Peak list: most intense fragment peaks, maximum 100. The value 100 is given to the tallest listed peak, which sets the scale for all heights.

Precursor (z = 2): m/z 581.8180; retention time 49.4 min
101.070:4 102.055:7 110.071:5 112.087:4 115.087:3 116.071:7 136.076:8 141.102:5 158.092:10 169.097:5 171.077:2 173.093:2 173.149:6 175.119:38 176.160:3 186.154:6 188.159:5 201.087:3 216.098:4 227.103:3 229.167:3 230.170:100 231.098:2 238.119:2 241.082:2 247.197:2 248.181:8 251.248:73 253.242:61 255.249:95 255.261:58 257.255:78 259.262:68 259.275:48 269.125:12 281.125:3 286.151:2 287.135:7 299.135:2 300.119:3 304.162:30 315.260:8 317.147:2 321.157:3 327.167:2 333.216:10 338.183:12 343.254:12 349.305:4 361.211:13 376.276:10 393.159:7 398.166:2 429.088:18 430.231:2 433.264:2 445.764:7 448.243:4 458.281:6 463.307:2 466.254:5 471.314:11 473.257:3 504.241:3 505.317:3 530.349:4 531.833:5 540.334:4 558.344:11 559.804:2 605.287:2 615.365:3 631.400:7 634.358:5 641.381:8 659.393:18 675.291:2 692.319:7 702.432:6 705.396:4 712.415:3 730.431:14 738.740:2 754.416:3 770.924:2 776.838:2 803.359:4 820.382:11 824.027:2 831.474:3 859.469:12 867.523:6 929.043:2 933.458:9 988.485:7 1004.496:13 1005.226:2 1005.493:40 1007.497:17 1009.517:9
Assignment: (+229.16)-LQSTAEER - 99%
Modifications: a TMT 6/10/11-plex tag on the N-terminus; Formula: C45[13C]4H84N13[15N]O18; Calculated mass: 1161.6193 Da; Mass error: +1.9 ppm; Matched intensity: 30%; Bond coverage: 7 of 7; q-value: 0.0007; Protein's organism: Cyprinodon variegatus; Observed mass: 1161.621 Da; Residues the ladder does not order: none
Explained peaks: 101.070 (imm(Q)) | 102.055 (imm(E)) | 112.087 (imm(R-NH3)) | 158.092 (y1-NH3) | 175.119 (y1) | 230.170 (cleaved tag) | 286.151 (y2-H2O) | 287.135 (y2-NH3) | 304.162 (y2) | 315.260 (a1) | 343.254 (b1) | 471.314 (b2) | 504.241 (y4) | 530.349 (a3) | 540.334 (b3-H2O) | 558.344 (b3) | 605.287 (y5) | 631.400 (a4) | 641.381 (b4-H2O) | 659.393 (b4) | 675.291 (y6-NH3) | 692.319 (y6) | 702.432 (a5) | 712.415 (b5-H2O) | 730.431 (b5) | 803.359 (y7-NH3) | 820.382 (y7) | 831.474 (a6) | 859.469 (b6)

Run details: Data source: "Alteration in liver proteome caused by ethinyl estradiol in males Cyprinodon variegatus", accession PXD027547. The sample originates from Cyprinodon variegatus. Sample details: run type: fraction series; material: liver; sex: male; TMT mix: 5 ethinyl estradiol 100 ng/L pools and 5 solvent control (DMSO) pools; time: 7 days exposure. Digestion protease: trypsin. Acquisition instrument: LTQ Orbitrap Elite.